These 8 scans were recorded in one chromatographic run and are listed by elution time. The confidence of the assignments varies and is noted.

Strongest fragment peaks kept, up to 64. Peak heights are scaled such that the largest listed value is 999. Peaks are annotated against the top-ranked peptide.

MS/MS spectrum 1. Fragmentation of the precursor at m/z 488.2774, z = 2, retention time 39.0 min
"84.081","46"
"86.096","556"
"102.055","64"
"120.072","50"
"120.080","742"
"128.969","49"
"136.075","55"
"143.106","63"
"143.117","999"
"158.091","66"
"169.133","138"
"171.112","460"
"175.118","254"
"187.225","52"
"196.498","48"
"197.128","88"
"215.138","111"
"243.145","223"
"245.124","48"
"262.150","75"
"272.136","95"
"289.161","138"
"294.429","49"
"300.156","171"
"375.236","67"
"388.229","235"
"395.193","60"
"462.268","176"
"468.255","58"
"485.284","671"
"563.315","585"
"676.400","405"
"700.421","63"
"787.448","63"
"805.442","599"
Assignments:
175.118  y1 +R
262.150  y2 +S
375.236  y3 +L
462.268  y4 +S
563.315  y5 +T
676.400  y6 +I
805.442  y7 +E
171.112  b2 +GI
300.156  b3 +E
158.091  y1-NH3
245.124  y2-NH3
143.117  a2
197.128  int. IT-H2O
215.138  int. IT
86.096  imm L/I
102.055  imm E
Rank 1: GIEITSLSR [very strong]
Theoretical neutral mass: 974.5397 Da | Bonds covered: 7 of 8

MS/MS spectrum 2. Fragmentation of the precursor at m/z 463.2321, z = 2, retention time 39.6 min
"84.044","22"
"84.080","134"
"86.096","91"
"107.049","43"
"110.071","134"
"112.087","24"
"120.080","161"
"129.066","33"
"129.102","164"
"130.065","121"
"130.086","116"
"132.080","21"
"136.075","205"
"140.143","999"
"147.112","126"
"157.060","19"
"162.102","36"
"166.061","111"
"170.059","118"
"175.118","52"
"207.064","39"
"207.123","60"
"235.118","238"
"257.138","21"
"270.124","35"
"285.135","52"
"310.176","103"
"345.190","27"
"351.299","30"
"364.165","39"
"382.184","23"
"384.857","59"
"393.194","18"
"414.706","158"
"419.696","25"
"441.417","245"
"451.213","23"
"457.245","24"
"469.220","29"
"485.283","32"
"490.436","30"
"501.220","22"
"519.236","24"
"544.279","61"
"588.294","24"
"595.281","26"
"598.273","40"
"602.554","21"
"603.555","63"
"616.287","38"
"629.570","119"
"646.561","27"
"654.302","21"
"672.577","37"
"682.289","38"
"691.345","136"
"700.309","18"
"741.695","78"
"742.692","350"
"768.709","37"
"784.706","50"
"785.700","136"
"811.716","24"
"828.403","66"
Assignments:
147.112  y1 +K
310.176  y2 +Y
457.245  y3 +F
544.279  y4 +S
691.345  y5 +F
828.403  y6 +H
414.706  y6++
235.118  b2 +PH
382.184  b3 +F
469.220  b4 +S
616.287  b5 +F
129.102  y1-H2O
130.086  y1-NH3
451.213  b4-H2O
598.273  b5-H2O
207.123  a2
588.294  a5
519.236  int. HFSF
84.080  imm K-NH3
110.071  imm H
120.080  imm F
136.075  imm Y
Rank 1: PHFSFYK [very strong]
Theoretical neutral mass: 924.4494 Da | Bonds covered: 6 of 6

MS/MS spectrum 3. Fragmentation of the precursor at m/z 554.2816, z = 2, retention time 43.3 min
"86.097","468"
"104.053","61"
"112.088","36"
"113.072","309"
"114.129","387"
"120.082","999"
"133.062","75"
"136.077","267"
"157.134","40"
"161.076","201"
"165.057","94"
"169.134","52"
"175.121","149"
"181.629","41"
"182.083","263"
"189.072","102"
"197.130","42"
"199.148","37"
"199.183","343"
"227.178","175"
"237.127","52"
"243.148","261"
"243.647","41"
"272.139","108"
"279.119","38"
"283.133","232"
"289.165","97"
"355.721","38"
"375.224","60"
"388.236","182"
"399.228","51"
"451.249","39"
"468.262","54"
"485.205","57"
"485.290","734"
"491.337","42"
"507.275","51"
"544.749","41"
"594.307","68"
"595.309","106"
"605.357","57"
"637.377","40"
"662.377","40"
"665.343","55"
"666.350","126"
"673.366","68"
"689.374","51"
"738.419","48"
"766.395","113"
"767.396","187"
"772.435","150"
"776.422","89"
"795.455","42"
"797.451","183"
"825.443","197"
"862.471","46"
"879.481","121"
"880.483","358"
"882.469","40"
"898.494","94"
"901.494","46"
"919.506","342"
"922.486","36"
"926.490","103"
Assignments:
182.083  y1 +Y
283.133  y2 +T
673.366  y5 +K[Trimethyl]GY
772.435  y6 +V
919.506  y7 +F
189.072  b2 +GM
605.357  b5 +FVK[Trimethyl]
662.377  b6 +G
825.443  b7 +Y
926.490  b8 +T
485.205  y4-H2O
901.494  y7-H2O
451.249  y7-H2O++
161.076  a2
797.451  a7
898.494  a8
104.053  imm M
120.082  imm F
136.077  imm Y
Rank 1: GMFVK[Trimethyl]GYTY [strong]
Theoretical neutral mass: 1106.5471 Da | Bonds covered: 7 of 8

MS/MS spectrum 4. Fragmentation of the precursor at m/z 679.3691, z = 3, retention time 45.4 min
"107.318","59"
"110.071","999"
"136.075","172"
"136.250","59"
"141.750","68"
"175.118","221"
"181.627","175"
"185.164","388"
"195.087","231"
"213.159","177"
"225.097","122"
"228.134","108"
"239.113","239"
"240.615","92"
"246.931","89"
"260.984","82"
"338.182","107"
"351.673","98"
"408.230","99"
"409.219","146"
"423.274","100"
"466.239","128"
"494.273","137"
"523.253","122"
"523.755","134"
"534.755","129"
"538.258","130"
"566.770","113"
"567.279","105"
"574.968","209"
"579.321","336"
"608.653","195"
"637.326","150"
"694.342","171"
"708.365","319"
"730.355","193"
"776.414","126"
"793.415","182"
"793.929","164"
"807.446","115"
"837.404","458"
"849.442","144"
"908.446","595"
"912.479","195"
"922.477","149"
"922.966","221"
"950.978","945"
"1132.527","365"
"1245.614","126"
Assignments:
175.118  y1 +R
338.182  y2 +Y
409.219  y3 +A
538.258  y4 +E
637.326  y5 +V
708.365  y6 +A
837.404  y7 +E
908.446  y8 +A
523.253  y9++ +H
1132.527  y10 +S
566.770  y10++
1245.614  y11 +I
793.415  y14++ +NLL
574.968  y15+++ +H
608.653  y16+++ +T
213.159  b2 +LV
922.477  b17-H2O++
922.966  b17-NH3++
185.164  a2
225.097  int. SH
228.134  int. NL
239.113  int. TH
466.239  int. THNL
110.071  imm H
136.075  imm Y
523.755  y9++ iso1
Rank 1: LVTHNLLISHAEAVEAYR [very strong]
Theoretical neutral mass: 2035.0851 Da | Bonds covered: 14 of 17

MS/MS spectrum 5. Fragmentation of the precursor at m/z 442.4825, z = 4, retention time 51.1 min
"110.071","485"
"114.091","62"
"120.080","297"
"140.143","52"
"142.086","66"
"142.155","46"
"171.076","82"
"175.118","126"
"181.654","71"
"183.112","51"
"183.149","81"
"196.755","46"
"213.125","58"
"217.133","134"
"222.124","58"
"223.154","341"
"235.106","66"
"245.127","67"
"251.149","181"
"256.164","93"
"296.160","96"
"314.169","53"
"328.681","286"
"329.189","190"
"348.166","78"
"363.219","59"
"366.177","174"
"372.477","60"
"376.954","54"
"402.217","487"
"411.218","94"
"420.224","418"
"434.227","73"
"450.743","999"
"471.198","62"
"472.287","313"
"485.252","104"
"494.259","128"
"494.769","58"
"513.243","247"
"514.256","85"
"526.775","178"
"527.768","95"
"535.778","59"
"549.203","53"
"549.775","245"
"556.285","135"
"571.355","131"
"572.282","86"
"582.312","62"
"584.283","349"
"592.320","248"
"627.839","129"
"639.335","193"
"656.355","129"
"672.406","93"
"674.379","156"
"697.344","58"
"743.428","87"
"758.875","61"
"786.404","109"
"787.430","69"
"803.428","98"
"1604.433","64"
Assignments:
175.118  y1 +R
329.189  y3 +PG
656.355  y7
328.681  y7++
803.428  y8 +F
402.217  y8++
450.743  y9++ +P
494.259  y10++ +S
535.778  y11++ +T[Dehydrated]
592.320  y12++ +L
627.839  y13++ +A
758.875  y15++ +DF
251.149  b2 +HI
366.177  b3 +D
513.243  b4 +F
584.283  b5 +A
434.227  b8++ +LT[Dehydrated]S
556.285  b10++ +PF
582.312  y6-NH3
639.335  y7-NH3
786.404  y8-NH3
485.252  y10-H2O++
526.775  y11-H2O++
348.166  b3-H2O
223.154  a2
171.076  int. T[Dehydrated]S
217.133  int. PF-CO
245.127  int. PF
110.071  imm H
120.080  imm F
Rank 1: HIDFALT[Dehydrated]SPFGGGRPGR [moderate] or HIDFALTS[Dehydrated]PFGGGRPGR [very weak]
Protein match: Small ribosomal subunit protein uS4z (RPS9B, Q9LXG1) | Protein positions: 157-173

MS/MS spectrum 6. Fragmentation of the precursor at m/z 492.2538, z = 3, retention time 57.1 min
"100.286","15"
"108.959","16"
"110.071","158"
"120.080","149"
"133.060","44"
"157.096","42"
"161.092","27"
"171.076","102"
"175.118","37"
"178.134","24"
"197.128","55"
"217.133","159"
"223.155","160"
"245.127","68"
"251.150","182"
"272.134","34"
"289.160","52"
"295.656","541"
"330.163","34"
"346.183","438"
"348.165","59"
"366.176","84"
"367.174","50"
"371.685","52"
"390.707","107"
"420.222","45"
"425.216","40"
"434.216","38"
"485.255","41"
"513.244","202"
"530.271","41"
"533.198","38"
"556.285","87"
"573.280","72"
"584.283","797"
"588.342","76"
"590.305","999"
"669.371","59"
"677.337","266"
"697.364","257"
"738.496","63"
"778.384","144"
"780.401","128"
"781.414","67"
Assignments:
175.118  y1 +R
289.160  y3 +GG
346.183  y4 +G
590.305  y6 +PF
295.656  y6++
677.337  y7 +S
778.384  y8 +T
251.150  b2 +HI
366.176  b3 +D
513.244  b4 +F
584.283  b5 +A
697.364  b6 +L
272.134  y3-NH3
573.280  y6-NH3
330.163  y7-H2O++
348.165  b3-H2O
780.401  b7-H2O
390.707  b7-H2O++
434.216  b8-H2O++
556.285  b10-H2O++
223.155  a2
669.371  a6
217.133  int. PF-CO
245.127  int. PF
110.071  imm H
120.080  imm F
Rank 1: HIDFALTSPFGGGR [very strong]
Theoretical neutral mass: 1473.7365 Da | Bonds covered: 10 of 13 | Protein match: Small ribosomal subunit protein uS4z (RPS9B, Q9LXG1) | Protein positions: 157-170

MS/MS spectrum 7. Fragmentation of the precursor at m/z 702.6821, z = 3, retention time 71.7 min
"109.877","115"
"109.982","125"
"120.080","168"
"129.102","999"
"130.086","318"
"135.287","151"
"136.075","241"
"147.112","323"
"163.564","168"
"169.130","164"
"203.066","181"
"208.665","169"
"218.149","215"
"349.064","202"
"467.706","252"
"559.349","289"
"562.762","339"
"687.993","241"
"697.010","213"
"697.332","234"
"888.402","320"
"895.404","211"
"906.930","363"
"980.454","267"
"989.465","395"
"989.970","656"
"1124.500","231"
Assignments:
147.112  y1 +K
218.149  y2 +A
559.349  y5 +VEL
1124.500  y10
562.762  y10++
989.465  y17++
888.402  b15++
980.454  b17++ +LA
129.102  y1-H2O
130.086  y1-NH3
906.930  y16-H2O++
697.010  precursor-NH3+++
203.066  int. SD
120.080  imm F
136.075  imm Y
989.970  y17++ iso1
Rank 1: KFETLSYLPDLSDVELAK with a calcium ion in place of two protons (+37.947 Da); the site is not settled [weak]

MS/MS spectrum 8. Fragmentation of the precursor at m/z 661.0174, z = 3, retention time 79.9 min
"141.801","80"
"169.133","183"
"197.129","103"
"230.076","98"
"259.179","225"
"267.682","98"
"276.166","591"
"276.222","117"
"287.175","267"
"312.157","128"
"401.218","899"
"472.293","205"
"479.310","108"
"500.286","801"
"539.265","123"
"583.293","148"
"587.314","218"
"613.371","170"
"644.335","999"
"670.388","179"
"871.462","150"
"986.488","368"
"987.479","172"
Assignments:
276.166  y2 +TR
587.314  y5 +PVD
644.335  y6 +G
871.462  y8 +NL
986.488  y9 +D
287.175  b2 +[Delta:H(2)C(2)]-IF
401.218  b3 +N
500.286  b4 +V
613.371  b5 +L
670.388  b6 +G
583.293  y11-NH3++
259.179  a2
472.293  a4
169.133  int. PV-CO
197.129  int. PV
230.076  int. DN
312.157  int. PVD
Rank 1: [Delta:H(2)C(2)]-IFNVLGEPVDNLGPVDTR [strong]
Theoretical neutral mass: 1980.0316 Da | Bonds covered: 10 of 17 | Protein match: ATP synthase subunit beta, chloroplastic (atpB, P19366) | Protein positions: 110-127

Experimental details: organism=Arabidopsis thaliana. Seedling protein extract pulled down with GFP-Trap agarose, on-bead trypsin digestion, C18 ZipTip desalting, LC-MS/MS on Orbitrap Eclipse. Recorded for this sample: material: seedlings; time: 1 week old; genotype: wild type; treatment: GFP-Trap pull-down; extract: GFP-Trap immunoprecipitate, on-bead digest. Proteins were subjected to digestion with trypsin. Note that the data were acquired on Orbitrap Eclipse with HCD fragmentation.